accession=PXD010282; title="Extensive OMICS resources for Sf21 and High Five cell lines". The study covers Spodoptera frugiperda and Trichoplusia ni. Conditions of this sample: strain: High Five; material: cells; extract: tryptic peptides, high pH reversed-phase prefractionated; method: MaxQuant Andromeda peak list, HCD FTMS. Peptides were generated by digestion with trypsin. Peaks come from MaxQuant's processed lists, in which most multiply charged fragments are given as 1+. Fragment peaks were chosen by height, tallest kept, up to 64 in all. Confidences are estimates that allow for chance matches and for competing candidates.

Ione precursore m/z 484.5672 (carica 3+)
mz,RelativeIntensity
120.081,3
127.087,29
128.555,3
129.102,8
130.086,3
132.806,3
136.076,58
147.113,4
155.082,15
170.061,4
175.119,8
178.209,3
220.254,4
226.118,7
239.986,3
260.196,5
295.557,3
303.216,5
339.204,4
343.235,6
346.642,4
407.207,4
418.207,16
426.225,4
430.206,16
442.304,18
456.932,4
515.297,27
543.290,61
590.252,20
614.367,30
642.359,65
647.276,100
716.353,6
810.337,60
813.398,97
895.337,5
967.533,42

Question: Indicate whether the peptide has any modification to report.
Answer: The answer is no.

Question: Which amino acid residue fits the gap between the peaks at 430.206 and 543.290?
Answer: The residue matching the gap of 113.084 is leucine or isoleucine (L/I), residue mass 113.084.

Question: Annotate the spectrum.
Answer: 136.076 [immonium Y]; 175.119 [y(1)]; 418.207 [y(3)]; 430.206 [b(4)]; 515.297 [a(5)]; 543.290 [b(5)]; 590.252 [y(5)]; 614.367 [a(6)]; 642.359 [b(6)]; 647.276 [y(6)]; 810.337 [y(7)]

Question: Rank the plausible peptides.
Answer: RSEGIVYGGDNER (prob. 99%)